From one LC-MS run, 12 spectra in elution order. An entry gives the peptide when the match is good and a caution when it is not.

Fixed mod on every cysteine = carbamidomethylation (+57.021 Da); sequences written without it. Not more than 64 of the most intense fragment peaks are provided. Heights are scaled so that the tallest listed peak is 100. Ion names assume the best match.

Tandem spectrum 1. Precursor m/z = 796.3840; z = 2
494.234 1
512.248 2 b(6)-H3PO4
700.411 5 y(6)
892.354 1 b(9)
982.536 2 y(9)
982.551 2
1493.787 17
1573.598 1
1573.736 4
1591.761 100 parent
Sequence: LGASNS(ph)PGQPNSVKR, toss-up, 45%; alternatively LGAS(ph)NSPGQPNSVKR, long shot, 15%
Precursor neutral mass: 1590.753 Da

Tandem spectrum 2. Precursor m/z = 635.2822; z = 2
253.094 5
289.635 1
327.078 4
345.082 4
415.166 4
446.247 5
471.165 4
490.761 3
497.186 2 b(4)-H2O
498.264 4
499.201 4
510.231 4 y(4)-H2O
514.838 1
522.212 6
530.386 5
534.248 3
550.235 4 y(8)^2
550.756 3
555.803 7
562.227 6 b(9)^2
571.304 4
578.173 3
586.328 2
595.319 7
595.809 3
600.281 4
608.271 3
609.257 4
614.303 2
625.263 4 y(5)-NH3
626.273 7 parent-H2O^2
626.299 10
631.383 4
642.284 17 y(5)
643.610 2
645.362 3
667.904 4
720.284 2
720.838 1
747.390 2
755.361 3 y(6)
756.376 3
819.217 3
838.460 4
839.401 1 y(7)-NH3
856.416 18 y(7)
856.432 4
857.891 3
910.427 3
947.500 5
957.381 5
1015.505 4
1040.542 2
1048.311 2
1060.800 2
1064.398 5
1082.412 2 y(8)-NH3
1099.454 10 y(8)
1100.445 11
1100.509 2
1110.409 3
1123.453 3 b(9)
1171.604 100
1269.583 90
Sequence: GIY(ph)TLNEHDK, near certain, 99%
Precursor mass error: +4.7 ppm
Bond coverage: 5 of 9
Precursor neutral mass: 1268.550 Da
Stretches of unproven order: G1-I2, N6-D9

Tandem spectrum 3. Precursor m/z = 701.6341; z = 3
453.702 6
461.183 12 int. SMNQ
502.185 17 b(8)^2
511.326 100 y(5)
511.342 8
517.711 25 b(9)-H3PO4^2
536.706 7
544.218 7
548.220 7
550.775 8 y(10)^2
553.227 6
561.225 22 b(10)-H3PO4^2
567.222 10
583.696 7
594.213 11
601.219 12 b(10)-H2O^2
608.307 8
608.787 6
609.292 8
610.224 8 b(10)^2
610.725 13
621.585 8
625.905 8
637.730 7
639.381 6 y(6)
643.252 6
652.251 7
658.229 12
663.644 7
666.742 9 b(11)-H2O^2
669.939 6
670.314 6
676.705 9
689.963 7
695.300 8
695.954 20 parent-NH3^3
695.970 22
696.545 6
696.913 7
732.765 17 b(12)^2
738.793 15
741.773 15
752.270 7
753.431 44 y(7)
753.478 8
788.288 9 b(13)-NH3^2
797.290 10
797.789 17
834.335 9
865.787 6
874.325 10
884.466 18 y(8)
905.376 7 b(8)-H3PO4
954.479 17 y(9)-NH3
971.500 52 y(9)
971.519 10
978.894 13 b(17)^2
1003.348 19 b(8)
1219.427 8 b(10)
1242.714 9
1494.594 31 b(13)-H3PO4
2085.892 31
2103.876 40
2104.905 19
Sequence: YRSQS(ph)GEDESMNQPGPIK, toss-up, 50%; alternatively YRS(ph)QSGEDESMNQPGPIK, toss-up, 40%
Precursor neutral mass: 2101.880 Da

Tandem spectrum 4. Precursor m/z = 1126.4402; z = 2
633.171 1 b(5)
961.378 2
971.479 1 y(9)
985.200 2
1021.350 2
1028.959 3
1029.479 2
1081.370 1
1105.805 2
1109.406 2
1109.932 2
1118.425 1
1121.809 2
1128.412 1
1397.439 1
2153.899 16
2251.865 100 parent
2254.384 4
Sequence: RAS(ph)S(ph)AGESNTCPPEIGTSDR, long shot, 15%; alternatively RASS(ph)AGES(ph)NTCPPEIGTSDR, long shot, 10%; alternatively RAS(ph)SAGES(ph)NTCPPEIGTSDR, long shot, 10%; alternatively RASS(ph)AGESNT(ph)CPPEIGTSDR, long shot, 5%
Precursor neutral mass: 2250.866 Da

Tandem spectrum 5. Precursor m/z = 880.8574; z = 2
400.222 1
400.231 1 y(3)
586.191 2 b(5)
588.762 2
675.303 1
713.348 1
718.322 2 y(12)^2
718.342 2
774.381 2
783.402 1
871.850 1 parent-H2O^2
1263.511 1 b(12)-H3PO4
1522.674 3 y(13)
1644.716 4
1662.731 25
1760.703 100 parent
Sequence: S(ph)ASPYPSHSLSS(ph)PQR, long shot, 35%; alternatively SAS(ph)PYPSHSLSS(ph)PQR, long shot, 20%; alternatively S(ph)ASPYPSHS(ph)LSSPQR, long shot, 5%; alternatively S(ph)ASPYPSHSLS(ph)SPQR, long shot, 5%
Precursor neutral mass: 1759.700 Da

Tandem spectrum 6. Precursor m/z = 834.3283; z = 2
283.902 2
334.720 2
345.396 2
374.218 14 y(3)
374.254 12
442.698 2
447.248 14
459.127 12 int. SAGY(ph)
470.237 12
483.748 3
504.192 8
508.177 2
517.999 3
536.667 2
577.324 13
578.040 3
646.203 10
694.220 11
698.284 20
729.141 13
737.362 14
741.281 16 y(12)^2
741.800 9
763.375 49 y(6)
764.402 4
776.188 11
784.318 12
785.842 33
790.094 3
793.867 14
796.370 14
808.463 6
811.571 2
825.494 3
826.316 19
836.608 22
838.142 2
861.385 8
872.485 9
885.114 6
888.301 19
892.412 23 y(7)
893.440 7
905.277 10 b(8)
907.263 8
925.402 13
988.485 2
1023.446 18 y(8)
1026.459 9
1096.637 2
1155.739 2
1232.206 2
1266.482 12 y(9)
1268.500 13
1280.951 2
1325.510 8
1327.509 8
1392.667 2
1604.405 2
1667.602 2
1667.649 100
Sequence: GESAGY(ph)MEPYEAQR, very likely, 85%
Precursor mass error: +5.2 ppm
Bond coverage: 6 of 13
Precursor neutral mass: 1666.642 Da
Stretches of unproven order: G1-E2, S3-G5, P9-E11, A12-R14

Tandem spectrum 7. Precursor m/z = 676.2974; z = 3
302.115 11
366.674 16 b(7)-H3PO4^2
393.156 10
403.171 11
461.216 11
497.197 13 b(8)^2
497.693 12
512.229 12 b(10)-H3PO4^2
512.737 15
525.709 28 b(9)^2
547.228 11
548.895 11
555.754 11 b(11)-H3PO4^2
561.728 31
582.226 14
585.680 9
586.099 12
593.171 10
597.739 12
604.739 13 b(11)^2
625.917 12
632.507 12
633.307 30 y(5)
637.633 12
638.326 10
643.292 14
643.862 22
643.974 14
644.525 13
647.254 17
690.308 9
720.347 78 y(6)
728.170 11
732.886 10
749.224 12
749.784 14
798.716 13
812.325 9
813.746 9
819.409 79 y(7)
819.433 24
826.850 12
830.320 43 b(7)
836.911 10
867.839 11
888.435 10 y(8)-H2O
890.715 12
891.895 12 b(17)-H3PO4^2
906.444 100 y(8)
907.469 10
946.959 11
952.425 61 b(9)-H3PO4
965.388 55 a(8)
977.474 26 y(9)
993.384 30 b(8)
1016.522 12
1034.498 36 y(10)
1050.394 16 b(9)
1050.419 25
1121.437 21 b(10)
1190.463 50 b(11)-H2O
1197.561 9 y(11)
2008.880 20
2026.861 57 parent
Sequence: SQRYS(ph)GAYGASVSDEELK, toss-up, 55%; alternatively S(ph)QRYSGAYGASVSDEELK, long shot, 30%
Precursor neutral mass: 2025.870 Da

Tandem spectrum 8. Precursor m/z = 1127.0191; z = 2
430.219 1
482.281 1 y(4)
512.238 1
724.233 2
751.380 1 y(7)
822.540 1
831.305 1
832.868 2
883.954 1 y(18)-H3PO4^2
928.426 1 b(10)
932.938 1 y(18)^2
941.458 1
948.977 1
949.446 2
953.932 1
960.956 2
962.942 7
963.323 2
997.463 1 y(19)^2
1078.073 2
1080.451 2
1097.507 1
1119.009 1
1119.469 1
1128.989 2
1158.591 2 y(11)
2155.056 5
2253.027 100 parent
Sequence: ATSEVPGSQAS(ph)PNPVPGDGLHR, very likely, 90%
Precursor mass error: +0.6 ppm
Bond coverage: 6 of 21
Precursor neutral mass: 2252.024 Da
Stretches of unproven order: A1-S3, V5-A10, P12-V15, P16-D18, G19-R22

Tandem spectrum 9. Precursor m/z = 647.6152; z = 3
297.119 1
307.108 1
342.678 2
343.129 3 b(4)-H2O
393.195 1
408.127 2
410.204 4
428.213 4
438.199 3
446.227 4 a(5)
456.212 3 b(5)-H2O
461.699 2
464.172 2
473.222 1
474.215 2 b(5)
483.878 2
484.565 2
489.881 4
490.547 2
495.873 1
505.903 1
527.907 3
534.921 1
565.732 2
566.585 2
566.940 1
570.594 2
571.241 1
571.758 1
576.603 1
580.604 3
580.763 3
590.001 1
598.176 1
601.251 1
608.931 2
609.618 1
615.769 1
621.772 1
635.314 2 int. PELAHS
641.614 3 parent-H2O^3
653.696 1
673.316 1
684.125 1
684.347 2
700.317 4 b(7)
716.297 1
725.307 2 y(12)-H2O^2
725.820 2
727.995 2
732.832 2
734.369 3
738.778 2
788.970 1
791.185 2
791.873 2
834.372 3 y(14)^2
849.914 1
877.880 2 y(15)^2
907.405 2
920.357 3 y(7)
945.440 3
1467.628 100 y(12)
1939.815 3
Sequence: EGSSIPELAHSDAY(ph)QTR, likely, 65%
Precursor neutral mass: 1939.824 Da

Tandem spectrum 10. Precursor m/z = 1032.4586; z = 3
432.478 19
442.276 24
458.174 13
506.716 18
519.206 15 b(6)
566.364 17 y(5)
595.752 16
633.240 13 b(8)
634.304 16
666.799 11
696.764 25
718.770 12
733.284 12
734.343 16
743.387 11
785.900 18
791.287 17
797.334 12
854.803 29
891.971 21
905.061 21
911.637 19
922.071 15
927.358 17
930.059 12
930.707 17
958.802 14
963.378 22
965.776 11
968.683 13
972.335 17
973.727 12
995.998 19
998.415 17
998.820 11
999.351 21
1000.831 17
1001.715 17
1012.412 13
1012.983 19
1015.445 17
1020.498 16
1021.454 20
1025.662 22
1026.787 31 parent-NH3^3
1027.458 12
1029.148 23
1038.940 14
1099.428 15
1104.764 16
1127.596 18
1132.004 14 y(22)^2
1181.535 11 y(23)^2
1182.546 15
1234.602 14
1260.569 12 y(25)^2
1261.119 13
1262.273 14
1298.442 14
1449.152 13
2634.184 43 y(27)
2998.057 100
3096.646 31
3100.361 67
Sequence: AESSSGGGTVPSSAGILEQGPS(ph)PGDGS(ph)PPKPK, toss-up, 45%
Precursor neutral mass: 3094.354 Da

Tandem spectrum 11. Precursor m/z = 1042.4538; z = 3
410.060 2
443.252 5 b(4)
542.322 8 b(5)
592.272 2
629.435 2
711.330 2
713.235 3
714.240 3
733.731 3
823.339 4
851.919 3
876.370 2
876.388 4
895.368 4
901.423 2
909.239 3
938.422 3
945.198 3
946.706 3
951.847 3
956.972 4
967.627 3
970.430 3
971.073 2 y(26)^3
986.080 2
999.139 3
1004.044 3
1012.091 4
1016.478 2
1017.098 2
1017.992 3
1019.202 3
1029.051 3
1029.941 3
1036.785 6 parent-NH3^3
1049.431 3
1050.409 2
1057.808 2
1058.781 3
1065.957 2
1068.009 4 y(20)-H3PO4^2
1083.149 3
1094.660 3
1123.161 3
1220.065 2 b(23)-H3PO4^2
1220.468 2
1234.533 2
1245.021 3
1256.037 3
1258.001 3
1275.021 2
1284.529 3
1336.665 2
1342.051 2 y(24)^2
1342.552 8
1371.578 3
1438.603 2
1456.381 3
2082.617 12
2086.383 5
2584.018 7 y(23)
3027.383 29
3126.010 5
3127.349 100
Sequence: TLEVVS(ph)PSQSVTGSAGHTPYYQS(ph)PTDEK, long shot, 15%; alternatively TLEVVSPSQSVTGSAGHTPYY(ph)QS(ph)PTDEK, long shot, 5%; alternatively TLEVVSPSQSVTGSAGHT(ph)PYYQS(ph)PTDEK, long shot, 5%; alternatively TLEVVSPSQSVTGSAGHTPY(ph)YQS(ph)PTDEK, long shot, 5%
Precursor neutral mass: 3124.340 Da

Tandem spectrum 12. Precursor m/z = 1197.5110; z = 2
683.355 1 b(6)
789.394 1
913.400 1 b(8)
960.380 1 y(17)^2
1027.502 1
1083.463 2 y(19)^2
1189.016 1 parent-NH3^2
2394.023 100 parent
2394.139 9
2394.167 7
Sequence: IDFVAHDDIPY(ph)SSAGSDDVYK, long shot, 25%; alternatively IDFVAHDDIPYSSAGS(ph)DDVYK, long shot, 10%; alternatively IDFVAHDDIPYS(ph)SAGSDDVYK, long shot, 10%; alternatively IDFVAHDDIPYSSAGSDDVY(ph)K, long shot, 10%
Precursor neutral mass: 2393.007 Da

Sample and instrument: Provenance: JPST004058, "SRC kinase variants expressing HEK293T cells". The sample comes from Homo sapiens. Recorded for this sample: strain: HEK293T; material: cell lysate; extract: TiO2 phosphopeptide enrichment. Proteins were digested with trypsin.